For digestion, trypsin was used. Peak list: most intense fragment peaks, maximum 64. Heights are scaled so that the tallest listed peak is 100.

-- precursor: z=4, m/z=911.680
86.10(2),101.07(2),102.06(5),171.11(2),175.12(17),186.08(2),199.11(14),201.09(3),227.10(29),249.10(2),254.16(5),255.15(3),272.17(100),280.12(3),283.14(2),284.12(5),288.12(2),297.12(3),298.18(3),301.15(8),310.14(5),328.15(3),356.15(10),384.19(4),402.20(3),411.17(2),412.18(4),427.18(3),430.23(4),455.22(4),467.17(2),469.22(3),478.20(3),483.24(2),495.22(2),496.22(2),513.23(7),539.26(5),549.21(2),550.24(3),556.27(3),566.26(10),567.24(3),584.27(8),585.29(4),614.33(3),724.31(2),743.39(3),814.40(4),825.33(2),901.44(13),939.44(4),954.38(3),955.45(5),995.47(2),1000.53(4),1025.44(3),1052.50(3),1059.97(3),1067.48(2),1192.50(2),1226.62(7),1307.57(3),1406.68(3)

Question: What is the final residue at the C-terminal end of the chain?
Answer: Arginine (R).

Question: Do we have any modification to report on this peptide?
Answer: No modifications to list.

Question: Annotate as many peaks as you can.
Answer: 175.12 y1 +R, 272.17 y2 +P, 614.33 y5 +QVD, 743.39 y6 +E, 814.40 y7 +A, 901.44 y8 +S, 1000.53 y9 +V, 1226.62 y11 +PE, 199.11 b2 +TP, 328.15 b3 +E, 513.23 b5 +GQ, 584.27 b6 +A, 939.44 b9 +PEE, 1052.50 b10 +I, 995.47 b18 2+, 1059.97 b19 2+ +E, 254.16 y2-H2O, 255.15 y2-NH3, 556.27 y10-H2O 2+, 310.14 b3-H2O, 495.22 b5-H2O, 496.22 b5-NH3, 566.26 b6-H2O, 567.24 b6-NH3, 1406.68 b26-H2O 2+, 171.11 a2, 201.09 int(EA), 227.10 int(PE), 284.12 int(PEG), 288.12 int(SAE), 356.15 int(PEE), 412.18 int(PEGQ), 427.18 int(APEE), 455.22 int(VEPE), 86.10 Imm-L/I, 101.07 Imm-Q, 102.06 Imm-E

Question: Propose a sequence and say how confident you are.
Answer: TPEGQAPEEIITEQHDDVEAVEPEVSAEQVDPR
Reliability: 99%

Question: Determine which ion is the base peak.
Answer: The ion observed at m/z 272.17 is y2. It represents the last 2 residues (PR), charge 1+.

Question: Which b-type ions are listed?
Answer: b2, b3, b5, b6, b9, b10, b18 and b19.